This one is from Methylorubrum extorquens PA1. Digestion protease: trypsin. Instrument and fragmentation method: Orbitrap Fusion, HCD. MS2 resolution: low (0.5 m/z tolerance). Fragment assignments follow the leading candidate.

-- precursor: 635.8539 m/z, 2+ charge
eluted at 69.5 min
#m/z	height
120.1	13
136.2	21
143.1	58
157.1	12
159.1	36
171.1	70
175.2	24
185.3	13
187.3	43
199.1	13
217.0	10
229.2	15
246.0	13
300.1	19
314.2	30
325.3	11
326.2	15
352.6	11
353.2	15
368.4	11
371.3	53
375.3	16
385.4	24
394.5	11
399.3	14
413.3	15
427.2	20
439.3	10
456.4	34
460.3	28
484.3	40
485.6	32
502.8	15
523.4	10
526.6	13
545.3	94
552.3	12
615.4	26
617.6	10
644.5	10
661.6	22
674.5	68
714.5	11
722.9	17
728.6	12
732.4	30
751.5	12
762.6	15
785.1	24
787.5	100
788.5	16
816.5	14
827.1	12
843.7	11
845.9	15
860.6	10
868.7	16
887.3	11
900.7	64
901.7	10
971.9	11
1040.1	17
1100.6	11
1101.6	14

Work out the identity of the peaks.
143.1 → a2+
171.1 → b2+
175.2 → y1+
229.2 → y2-NH3+
300.1 → b3+
353.2 → b4-H2O+
371.3 → b4+
375.3 → y3+
394.5 → y7++
484.3 → b5+
545.3 → y5+
674.5 → y6+
787.5 → y7+
788.5 → y7+ isotope
900.7 → y8+
901.7 → y8+ isotope
1100.6 → y10+

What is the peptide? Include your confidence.
AVEALIEGIEAR
Assignment confidence: 99%
Competing matches: none in contention

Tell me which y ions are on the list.
y1, y3, y5, y6, y7, y8 and y10.

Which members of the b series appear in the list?
b2, b3, b4 and b5.